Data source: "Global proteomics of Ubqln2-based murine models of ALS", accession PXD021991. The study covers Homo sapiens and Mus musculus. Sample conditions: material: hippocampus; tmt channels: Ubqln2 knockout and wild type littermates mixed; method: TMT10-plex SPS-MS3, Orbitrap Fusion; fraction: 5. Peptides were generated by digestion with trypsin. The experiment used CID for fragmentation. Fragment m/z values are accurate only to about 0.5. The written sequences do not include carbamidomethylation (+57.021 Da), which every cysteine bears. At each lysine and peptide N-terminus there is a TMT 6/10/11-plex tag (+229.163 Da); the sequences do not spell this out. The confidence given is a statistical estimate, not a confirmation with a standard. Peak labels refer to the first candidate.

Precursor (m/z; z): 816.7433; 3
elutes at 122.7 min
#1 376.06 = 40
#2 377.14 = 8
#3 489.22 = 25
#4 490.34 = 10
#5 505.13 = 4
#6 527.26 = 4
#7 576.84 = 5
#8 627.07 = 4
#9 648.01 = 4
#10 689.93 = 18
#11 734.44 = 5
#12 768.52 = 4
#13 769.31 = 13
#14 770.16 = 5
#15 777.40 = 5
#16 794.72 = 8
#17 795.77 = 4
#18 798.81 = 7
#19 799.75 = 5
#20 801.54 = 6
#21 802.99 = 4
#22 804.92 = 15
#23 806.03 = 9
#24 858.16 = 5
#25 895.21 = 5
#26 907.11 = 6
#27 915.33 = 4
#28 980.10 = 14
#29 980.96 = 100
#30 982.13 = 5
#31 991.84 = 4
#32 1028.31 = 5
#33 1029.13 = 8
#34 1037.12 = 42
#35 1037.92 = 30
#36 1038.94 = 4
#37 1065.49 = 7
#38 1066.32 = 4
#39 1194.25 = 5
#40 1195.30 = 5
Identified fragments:
m/z 376.06: y(1)
m/z 489.22: y(2)
m/z 734.44: y(4)
m/z 895.21: b(6)
m/z 1065.49: b(8)
m/z 980.10: b(16)²⁺
m/z 1037.12: b(17)²⁺
m/z 689.93: b(11)-H2O²⁺
m/z 377.14: y(1) M+1
m/z 490.34: y(2) M+1
m/z 1066.32: b(8) M+1
Likeliest peptide: DNFSTTGIETTCASNMLK (confidence 99%)
Chemical formula: C97[13C]8H172N24[15N]2O36S2; Calculated monoisotopic mass: 2447.2078 Da; Backbone bonds with an ion: 5 of 17; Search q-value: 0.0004; Source protein: Glutamyl-tRNA(Gln) amidotransferase subunit A, mitochondrial (Qrsl1, Q9CZN8); Residues: 77-94; Species: Mus musculus